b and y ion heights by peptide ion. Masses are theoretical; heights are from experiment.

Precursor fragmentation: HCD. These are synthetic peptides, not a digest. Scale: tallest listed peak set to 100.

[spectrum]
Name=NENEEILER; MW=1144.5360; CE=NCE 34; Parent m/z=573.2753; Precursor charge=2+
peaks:
MZ:175.119 | rel:40 | ion:y1; MZ:244.093 | rel:37 | ion:b2; MZ:304.162 | rel:19 | ion:y2; MZ:358.136 | rel:6 | ion:b3; MZ:417.246 | rel:45 | ion:y3; MZ:487.178 | rel:4 | ion:b4
MZ:530.330 | rel:42 | ion:y4; MZ:616.221 | rel:1 | ion:b5; MZ:659.372 | rel:38 | ion:y5; MZ:788.415 | rel:41 | ion:y6; MZ:902.458 | rel:100 | ion:y7; MZ:1031.500 | rel:11 | ion:y8

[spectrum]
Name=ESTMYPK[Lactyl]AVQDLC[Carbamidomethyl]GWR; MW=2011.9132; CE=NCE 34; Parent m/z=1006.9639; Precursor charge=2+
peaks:
MZ:175.119 | rel:49 | ion:y1; MZ:217.082 | rel:8 | ion:b2; MZ:318.130 | rel:100 | ion:b3; MZ:361.198 | rel:7 | ion:y2; MZ:418.220 | rel:26 | ion:y3; MZ:449.170 | rel:19 | ion:b4

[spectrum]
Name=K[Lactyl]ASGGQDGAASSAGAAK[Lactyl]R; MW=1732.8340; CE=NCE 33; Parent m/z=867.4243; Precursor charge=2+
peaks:
MZ:175.119 | rel:34 | ion:y1; MZ:272.160 | rel:41 | ion:b2; MZ:359.193 | rel:40 | ion:b3; MZ:446.272 | rel:26 | ion:y3; MZ:517.309 | rel:17 | ion:y4; MZ:574.331 | rel:31 | ion:y5
MZ:645.368 | rel:31 | ion:y6; MZ:716.321 | rel:20 | ion:b7; MZ:732.400 | rel:44 | ion:y7; MZ:819.432 | rel:74 | ion:y8; MZ:890.469 | rel:96 | ion:y9; MZ:961.506 | rel:30 | ion:y10
MZ:1018.528 | rel:100 | ion:y11; MZ:1133.555 | rel:63 | ion:y12; MZ:1261.613 | rel:23 | ion:y13; MZ:1375.656 | rel:50 | ion:y15; MZ:1462.688 | rel:64 | ion:y16

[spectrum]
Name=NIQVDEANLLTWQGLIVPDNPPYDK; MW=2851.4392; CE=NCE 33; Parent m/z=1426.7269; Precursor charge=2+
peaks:
MZ:147.113 | rel:3 | ion:y1; MZ:228.134 | rel:11 | ion:b2; MZ:262.140 | rel:3 | ion:y2; MZ:356.193 | rel:17 | ion:b3; MZ:425.203 | rel:2 | ion:y3; MZ:455.261 | rel:6 | ion:b4
MZ:522.256 | rel:15 | ion:y4; MZ:570.288 | rel:2 | ion:b5; MZ:619.309 | rel:94 | ion:y5; MZ:699.331 | rel:2 | ion:b6; MZ:733.352 | rel:28 | ion:y6; MZ:770.368 | rel:5 | ion:b7
MZ:848.378 | rel:3 | ion:y7; MZ:884.411 | rel:3 | ion:b8; MZ:945.431 | rel:100 | ion:y8; MZ:997.495 | rel:12 | ion:b9; MZ:1044.500 | rel:18 | ion:y9; MZ:1110.579 | rel:3 | ion:b10
MZ:1157.584 | rel:7 | ion:y10; MZ:1270.668 | rel:2 | ion:y11; MZ:1327.689 | rel:9 | ion:y12; MZ:1455.748 | rel:3 | ion:y13; MZ:1641.827 | rel:3 | ion:y14; MZ:1742.875 | rel:2 | ion:y15
MZ:1855.959 | rel:2 | ion:y16

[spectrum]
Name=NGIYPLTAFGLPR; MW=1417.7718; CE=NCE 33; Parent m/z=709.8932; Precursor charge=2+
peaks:
MZ:172.072 | rel:1 | ion:b2; MZ:175.119 | rel:2 | ion:y1; MZ:272.172 | rel:6 | ion:y2; MZ:285.156 | rel:1 | ion:b3; MZ:381.219 | rel:1 | ion:y7++; MZ:385.256 | rel:1 | ion:y3
MZ:442.277 | rel:6 | ion:y4; MZ:486.287 | rel:6 | ion:y9++; MZ:567.819 | rel:3 | ion:y10++; MZ:589.346 | rel:9 | ion:y5; MZ:660.383 | rel:11 | ion:y6; MZ:761.430 | rel:22 | ion:y7
MZ:874.515 | rel:12 | ion:y8; MZ:971.567 | rel:100 | ion:y9; MZ:1134.631 | rel:16 | ion:y10

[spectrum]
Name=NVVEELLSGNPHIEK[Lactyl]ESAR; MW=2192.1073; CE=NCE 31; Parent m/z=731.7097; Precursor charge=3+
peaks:
MZ:175.119 | rel:18 | ion:y1; MZ:214.119 | rel:100 | ion:b2; MZ:246.156 | rel:4 | ion:y2; MZ:313.187 | rel:29 | ion:b3; MZ:333.188 | rel:14 | ion:y3; MZ:396.198 | rel:1 | ion:y6++
MZ:442.230 | rel:10 | ion:b4; MZ:452.740 | rel:1 | ion:y7++; MZ:462.231 | rel:8 | ion:y4; MZ:521.270 | rel:13 | ion:y8++; MZ:569.796 | rel:41 | ion:y9++; MZ:571.272 | rel:7 | ion:b5
MZ:626.818 | rel:4 | ion:y10++; MZ:655.328 | rel:23 | ion:y11++; MZ:662.347 | rel:10 | ion:y5; MZ:698.844 | rel:44 | ion:y12++; MZ:701.870 | rel:1 | ion:b13++; MZ:755.386 | rel:32 | ion:y13++
MZ:791.389 | rel:27 | ion:y6; MZ:797.440 | rel:3 | ion:b7; MZ:811.928 | rel:25 | ion:y14++; MZ:866.449 | rel:1 | ion:b15++; MZ:876.450 | rel:18 | ion:y15++; MZ:884.472 | rel:8 | ion:b8
MZ:904.473 | rel:27 | ion:y7; MZ:940.971 | rel:38 | ion:y16++; MZ:990.505 | rel:37 | ion:y17++; MZ:1040.039 | rel:1 | ion:y18++; MZ:1041.532 | rel:11 | ion:y8; MZ:1138.585 | rel:46 | ion:y9
MZ:1152.589 | rel:1 | ion:b11; MZ:1252.628 | rel:4 | ion:y10; MZ:1309.650 | rel:10 | ion:y11; MZ:1396.682 | rel:17 | ion:y12; MZ:1509.766 | rel:7 | ion:y13

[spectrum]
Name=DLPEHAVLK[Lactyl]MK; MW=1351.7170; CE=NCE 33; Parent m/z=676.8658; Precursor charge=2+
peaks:
MZ:147.113 | rel:18 | ion:y1; MZ:229.118 | rel:8 | ion:b2; MZ:278.153 | rel:15 | ion:y2; MZ:326.171 | rel:3 | ion:b3; MZ:332.158 | rel:1 | ion:b6++; MZ:449.763 | rel:62 | ion:y7++
MZ:455.214 | rel:1 | ion:b4; MZ:478.269 | rel:17 | ion:y3; MZ:514.284 | rel:7 | ion:y8++; MZ:562.810 | rel:100 | ion:y9++; MZ:591.353 | rel:21 | ion:y4; MZ:592.273 | rel:3 | ion:b5
MZ:619.352 | rel:11 | ion:y10++; MZ:663.310 | rel:8 | ion:b6; MZ:690.422 | rel:23 | ion:y5; MZ:761.459 | rel:42 | ion:y6; MZ:762.378 | rel:8 | ion:b7; MZ:875.462 | rel:8 | ion:b8
MZ:898.518 | rel:31 | ion:y7; MZ:1027.560 | rel:13 | ion:y8; MZ:1075.578 | rel:6 | ion:b9; MZ:1124.613 | rel:28 | ion:y9; MZ:1206.619 | rel:3 | ion:b10

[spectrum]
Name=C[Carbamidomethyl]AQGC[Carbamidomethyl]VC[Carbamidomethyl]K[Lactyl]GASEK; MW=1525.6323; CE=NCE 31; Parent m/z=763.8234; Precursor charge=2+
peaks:
MZ:147.113 | rel:100 | ion:y1; MZ:276.155 | rel:35 | ion:y2; MZ:346.185 | rel:8 | ion:y6++; MZ:363.187 | rel:57 | ion:y3; MZ:417.155 | rel:60 | ion:b4; MZ:434.225 | rel:36 | ion:y4
MZ:491.246 | rel:44 | ion:y5; MZ:582.733 | rel:8 | ion:b10++; MZ:691.362 | rel:45 | ion:y6

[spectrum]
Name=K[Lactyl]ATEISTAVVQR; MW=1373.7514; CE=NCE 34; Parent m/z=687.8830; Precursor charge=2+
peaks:
MZ:175.119 | rel:15 | ion:y1; MZ:272.160 | rel:37 | ion:b2; MZ:303.178 | rel:6 | ion:y2; MZ:373.208 | rel:32 | ion:b3; MZ:402.246 | rel:13 | ion:y3; MZ:501.314 | rel:10 | ion:y4
MZ:502.251 | rel:13 | ion:b4; MZ:572.352 | rel:13 | ion:y5; MZ:615.335 | rel:2 | ion:b5; MZ:673.399 | rel:19 | ion:y6; MZ:702.367 | rel:2 | ion:b6; MZ:760.431 | rel:100 | ion:y7
MZ:873.515 | rel:56 | ion:y8; MZ:1002.558 | rel:38 | ion:y9; MZ:1103.605 | rel:98 | ion:y10; MZ:1174.643 | rel:28 | ion:y11

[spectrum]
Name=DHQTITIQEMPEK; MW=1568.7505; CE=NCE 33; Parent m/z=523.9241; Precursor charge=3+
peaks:
MZ:147.113 | rel:20 | ion:y1; MZ:191.079 | rel:2 | ion:b3++; MZ:253.093 | rel:28 | ion:b2; MZ:276.155 | rel:8 | ion:y2; MZ:348.669 | rel:11 | ion:b6++; MZ:373.208 | rel:100 | ion:y3
MZ:381.152 | rel:26 | ion:b3; MZ:381.179 | rel:2 | ion:y6++; MZ:405.211 | rel:1 | ion:b7++; MZ:437.721 | rel:2 | ion:y7++; MZ:482.199 | rel:39 | ion:b4; MZ:504.249 | rel:26 | ion:y4
MZ:595.283 | rel:15 | ion:b5; MZ:633.291 | rel:27 | ion:y5; MZ:696.331 | rel:24 | ion:b6; MZ:761.350 | rel:35 | ion:y6; MZ:809.415 | rel:3 | ion:b7; MZ:874.434 | rel:11 | ion:y7
MZ:975.482 | rel:7 | ion:y8; MZ:1066.516 | rel:2 | ion:b9